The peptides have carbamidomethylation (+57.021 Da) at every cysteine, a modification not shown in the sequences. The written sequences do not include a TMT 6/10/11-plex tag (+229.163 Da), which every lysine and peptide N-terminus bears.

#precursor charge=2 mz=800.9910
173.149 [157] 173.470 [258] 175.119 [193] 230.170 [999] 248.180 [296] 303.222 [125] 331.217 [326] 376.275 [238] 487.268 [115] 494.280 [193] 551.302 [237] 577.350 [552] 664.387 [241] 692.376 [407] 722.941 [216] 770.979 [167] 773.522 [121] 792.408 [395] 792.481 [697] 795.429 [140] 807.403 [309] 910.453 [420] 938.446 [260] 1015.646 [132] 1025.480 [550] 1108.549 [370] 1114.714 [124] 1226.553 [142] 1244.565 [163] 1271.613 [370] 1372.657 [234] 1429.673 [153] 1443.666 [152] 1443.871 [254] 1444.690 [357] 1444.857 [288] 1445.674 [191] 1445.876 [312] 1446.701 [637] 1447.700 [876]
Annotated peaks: 175.119 y1; 773.522 y4; 1015.646 y6; 1114.714 y7; 487.268 b2; 792.481 p-NH3++; 230.170 whole tag
Peptide call: QEVLEQLKR
ID confidence: 0.90
Modified residues: only the fixed ones
Mass error: -2.5 ppm
Matched intensity: 19%
Backbone bonds with an ion: 4 of 8
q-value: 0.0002
Neutral mass: 1599.967 Da
Probable co-eluting peptide: TYGLMDDSNK (2+), giving 376.275 y1; 494.280 b2; 551.302 b3; 577.350 y3; 664.387 b4; 692.376 y4; 795.429 b5; 807.403 y5; 910.453 b6; 938.446 y6; 1025.480 b7; 1108.549 y8; 1226.553 b9; 1271.613 y9

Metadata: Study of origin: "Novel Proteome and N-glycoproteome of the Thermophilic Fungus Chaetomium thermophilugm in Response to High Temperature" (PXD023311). Taxon: Thermochaetoides thermophila. Sample conditions: strain: CGMCC 3.17990; material: mycelium; medium: CCM medium; time: 3 days growth; temperature: 30, 50 and 55 °C mixed in one TMT set; fraction: 15. Proteins were proteolysed with trypsin. Instrument used: Q Exactive Plus. Fragmentation used: HCD.